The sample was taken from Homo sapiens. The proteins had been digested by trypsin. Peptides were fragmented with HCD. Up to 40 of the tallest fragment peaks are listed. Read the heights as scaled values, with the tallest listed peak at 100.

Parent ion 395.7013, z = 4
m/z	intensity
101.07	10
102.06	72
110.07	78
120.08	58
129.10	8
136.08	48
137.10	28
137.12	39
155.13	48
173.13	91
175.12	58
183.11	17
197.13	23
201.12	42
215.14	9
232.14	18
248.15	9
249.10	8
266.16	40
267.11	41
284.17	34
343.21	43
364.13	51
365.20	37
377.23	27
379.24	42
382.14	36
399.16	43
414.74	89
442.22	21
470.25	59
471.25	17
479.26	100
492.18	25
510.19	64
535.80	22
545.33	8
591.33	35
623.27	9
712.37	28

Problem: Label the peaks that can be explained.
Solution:
101.07 Q immonium
102.06 E immonium
110.07 H immonium
173.13 int VT-CO
175.12 y1
183.11 int VT-H2O
201.12 int VT
249.10 b2-H2O
267.11 b2
343.21 y3
364.13 b3-H2O
365.20 y6²⁺
382.14 b3
414.74 y7²⁺
470.25 y8-H2O²⁺
479.26 y8²⁺
492.18 b4-H2O
510.19 b4
535.80 y9²⁺
591.33 y10-NH3²⁺
623.27 b5
712.37 y6-NH3

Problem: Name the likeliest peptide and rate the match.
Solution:
#1 HEDQLEVTREPAR: 99%

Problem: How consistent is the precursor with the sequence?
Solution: Expected m/z 395.7010; deviation +0.7 ppm.

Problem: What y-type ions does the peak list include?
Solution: y1, y3, y6, y7, y8 and y9.